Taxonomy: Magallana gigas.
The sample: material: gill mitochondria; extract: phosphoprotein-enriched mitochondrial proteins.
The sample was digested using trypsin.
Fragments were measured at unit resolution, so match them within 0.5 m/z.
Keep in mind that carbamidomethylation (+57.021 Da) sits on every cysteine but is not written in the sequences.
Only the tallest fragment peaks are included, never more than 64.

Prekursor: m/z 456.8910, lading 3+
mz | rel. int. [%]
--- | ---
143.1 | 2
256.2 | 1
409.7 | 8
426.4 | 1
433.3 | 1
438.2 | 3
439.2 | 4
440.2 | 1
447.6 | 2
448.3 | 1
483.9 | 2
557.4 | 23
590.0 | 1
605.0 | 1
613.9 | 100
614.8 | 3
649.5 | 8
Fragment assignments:
  557.4 y5
  613.9 y10^2+
  409.7 y10^3+
  649.5 y11^2+
  143.1 b2
First choice: AALFDFFADHSK, near certain
Modified residues: none
Calculated monoisotopic mass: 1367.6510 Da
Precursor error: +0.1 ppm
Intensity explained: 86%
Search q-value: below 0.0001